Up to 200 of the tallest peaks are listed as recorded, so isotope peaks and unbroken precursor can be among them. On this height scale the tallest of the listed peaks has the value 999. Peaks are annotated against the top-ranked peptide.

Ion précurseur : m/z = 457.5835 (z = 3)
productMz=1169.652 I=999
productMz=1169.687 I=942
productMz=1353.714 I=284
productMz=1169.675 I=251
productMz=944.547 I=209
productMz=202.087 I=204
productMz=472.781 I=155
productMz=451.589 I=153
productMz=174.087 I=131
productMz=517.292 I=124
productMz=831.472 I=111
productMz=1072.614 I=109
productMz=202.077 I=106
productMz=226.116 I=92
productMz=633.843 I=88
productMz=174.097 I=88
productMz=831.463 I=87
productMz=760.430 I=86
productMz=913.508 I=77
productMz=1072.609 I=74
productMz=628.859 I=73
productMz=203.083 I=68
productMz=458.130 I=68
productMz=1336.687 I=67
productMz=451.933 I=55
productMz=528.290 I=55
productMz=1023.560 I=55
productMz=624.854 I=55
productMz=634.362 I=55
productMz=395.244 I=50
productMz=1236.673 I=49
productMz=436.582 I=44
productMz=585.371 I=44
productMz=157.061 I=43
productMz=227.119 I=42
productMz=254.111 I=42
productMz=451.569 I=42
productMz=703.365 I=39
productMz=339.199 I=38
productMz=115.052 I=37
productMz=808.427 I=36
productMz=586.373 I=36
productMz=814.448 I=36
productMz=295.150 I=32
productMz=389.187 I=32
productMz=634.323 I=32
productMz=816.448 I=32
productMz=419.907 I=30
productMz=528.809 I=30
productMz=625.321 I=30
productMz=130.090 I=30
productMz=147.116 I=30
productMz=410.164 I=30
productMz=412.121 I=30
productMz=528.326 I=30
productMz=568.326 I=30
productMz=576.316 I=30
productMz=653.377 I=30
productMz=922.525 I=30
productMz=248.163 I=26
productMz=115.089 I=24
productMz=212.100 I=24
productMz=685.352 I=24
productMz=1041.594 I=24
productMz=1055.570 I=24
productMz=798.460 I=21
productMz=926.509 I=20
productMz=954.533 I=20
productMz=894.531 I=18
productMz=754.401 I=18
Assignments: 248.163 y2 +TK, 517.292 y5 +PTA, 760.430 y7 +SR, 831.472 y8 +A, 944.547 y9 +L, 472.781 y9(2+), 1072.609 y10 +Q, 1169.652 y11 +P, 628.859 y12(2+) +S, 814.448 y8-NH3, 1055.570 y10-NH3, 528.290 y10-NH3(2+), 410.164 b4-NH3, 174.087 a2, 451.589 precursor-H2O(3+), 339.199 PQL internal
Possible identities:
1) NSPQLASRPTATK (0.99)
Modified residues: none
Monoisotopic mass: 1369.7314 Da
Measured neutral mass: 1369.729 Da
Order taken from the database: S7-R8, P9-A11, T12-K13

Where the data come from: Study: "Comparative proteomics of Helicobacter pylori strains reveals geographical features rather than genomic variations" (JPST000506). Sample details: organism: Helicobacter pylori. Protein cleavage by trypsin.